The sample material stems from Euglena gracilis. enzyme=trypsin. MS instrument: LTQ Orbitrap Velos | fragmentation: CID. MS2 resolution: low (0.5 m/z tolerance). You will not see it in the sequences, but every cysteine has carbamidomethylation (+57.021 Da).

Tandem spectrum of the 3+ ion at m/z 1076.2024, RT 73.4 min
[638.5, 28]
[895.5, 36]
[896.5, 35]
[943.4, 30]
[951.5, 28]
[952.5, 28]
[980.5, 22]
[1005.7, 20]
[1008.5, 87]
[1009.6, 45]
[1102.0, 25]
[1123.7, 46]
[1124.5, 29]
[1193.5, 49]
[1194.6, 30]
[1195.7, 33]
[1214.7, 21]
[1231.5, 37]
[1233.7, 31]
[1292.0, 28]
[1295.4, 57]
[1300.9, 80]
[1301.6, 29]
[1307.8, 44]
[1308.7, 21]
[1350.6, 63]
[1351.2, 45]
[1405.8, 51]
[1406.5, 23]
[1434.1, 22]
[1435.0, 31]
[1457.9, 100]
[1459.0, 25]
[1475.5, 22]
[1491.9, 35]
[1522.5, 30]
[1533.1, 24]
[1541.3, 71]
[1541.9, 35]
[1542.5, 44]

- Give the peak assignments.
  y26++ (1457.9) | y9 (1008.5) | y23++ (1300.9) | y24++ (1350.6) | b23++ (1295.4) | y21++ (1193.5) | y10 (1123.7) | y9 13C (1009.6) | y12 (1307.8) | b22++ (1231.5) | y8 (895.5) | y25+++ (943.4) | y10 13C (1124.5) | y6 (638.5) | b17-H2O++ (951.5) | b26++ (1434.1) | y12 13C (1308.7) | b9 (1005.7)

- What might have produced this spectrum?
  {"ALQSQVNTYSDFHDISILADLEQGYGDVK": "highly likely, 90%"}

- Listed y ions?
  y6, y8, y9, y10, y12, y21, y23, y24, y25 and y26.

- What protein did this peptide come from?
  malate synthase (MS-ICL, Q8LPA6), residues 722 to 750.

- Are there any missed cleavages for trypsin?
  No, none.